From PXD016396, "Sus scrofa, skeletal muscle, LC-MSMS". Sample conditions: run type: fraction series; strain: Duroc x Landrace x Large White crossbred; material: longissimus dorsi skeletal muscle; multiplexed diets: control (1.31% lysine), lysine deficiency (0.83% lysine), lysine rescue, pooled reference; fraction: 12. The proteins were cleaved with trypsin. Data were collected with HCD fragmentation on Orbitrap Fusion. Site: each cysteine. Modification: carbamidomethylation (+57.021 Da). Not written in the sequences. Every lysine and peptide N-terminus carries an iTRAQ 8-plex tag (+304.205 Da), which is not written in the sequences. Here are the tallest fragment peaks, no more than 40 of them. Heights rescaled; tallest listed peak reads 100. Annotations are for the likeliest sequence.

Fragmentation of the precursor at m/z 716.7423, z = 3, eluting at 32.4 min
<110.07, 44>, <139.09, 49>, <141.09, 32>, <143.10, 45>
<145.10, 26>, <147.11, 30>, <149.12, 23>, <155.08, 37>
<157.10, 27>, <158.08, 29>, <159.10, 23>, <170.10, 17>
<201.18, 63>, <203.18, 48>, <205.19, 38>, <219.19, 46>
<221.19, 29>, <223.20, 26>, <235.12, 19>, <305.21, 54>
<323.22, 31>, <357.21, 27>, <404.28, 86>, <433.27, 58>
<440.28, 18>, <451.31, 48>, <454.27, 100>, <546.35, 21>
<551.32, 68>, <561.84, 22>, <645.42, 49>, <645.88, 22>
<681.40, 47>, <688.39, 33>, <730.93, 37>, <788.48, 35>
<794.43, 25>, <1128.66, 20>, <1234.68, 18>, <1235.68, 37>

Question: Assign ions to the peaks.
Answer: 357.21 is y4; 454.27 is y5; 551.32 is y6; 688.39 is y7; 433.27 is b1; 561.84 is b4++; 645.88 is b6++; 681.40 is b7++; 730.93 is b8++; 110.07 is Imm-H

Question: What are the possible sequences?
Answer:
#1 QQEKPAAVHPPPGAL [confident, 99%]

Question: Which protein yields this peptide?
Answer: Obscurin (OBSCN, A0A8W4FKS7), residues 5477 to 5491 (other genes whose proteins hold it: 8).